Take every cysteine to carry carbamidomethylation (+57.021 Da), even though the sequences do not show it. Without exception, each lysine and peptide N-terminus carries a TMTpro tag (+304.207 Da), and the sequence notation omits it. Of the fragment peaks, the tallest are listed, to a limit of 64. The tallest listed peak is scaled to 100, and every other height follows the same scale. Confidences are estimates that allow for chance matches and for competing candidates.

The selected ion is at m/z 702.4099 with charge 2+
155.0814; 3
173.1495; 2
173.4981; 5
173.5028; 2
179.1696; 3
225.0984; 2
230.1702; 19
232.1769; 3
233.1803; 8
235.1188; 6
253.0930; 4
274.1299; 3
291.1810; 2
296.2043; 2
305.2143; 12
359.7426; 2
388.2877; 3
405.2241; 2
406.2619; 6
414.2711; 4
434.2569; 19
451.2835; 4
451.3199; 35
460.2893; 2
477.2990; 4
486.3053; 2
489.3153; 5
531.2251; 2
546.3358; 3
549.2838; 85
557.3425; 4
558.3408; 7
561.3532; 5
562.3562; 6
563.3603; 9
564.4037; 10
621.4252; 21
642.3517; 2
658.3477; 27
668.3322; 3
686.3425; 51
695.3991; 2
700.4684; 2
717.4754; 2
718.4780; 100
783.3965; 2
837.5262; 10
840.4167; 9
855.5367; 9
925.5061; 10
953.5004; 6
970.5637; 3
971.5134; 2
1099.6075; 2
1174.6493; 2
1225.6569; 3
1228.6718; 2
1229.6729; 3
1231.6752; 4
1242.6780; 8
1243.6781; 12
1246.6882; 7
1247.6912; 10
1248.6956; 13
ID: EDHPGIK
Match probability: 0.99
Theoretical neutral mass: 1402.8066 Da; Matched intensity: 69%; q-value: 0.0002; Protein match: Glutathione S-transferase omega-1 (Gsto1, Q9Z339)
Peak assignments:
y4	718.4780
b2	549.2838
b3	686.3425
y1	451.3199
a3	658.3477
y3	621.4252
b1	434.2569
whole tag	305.2143
a6	925.5061
y2	564.4037
y5	855.5367
b5	840.4167
b6	953.5004
a1	406.2619
int HP	235.1188
int DH	253.0930
y6	970.5637
int PG	155.0814
b3-H2O	668.3322
y4-H2O	700.4684
y4++	359.7426
int HPGI	405.2241
int DH-CO	225.0984
b4	783.3965

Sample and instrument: Sampled organism(s): Rattus norvegicus. Recorded for this sample: material: whole brain. Digestion: trypsin. Instrument: Orbitrap Fusion; fragmentation: HCD.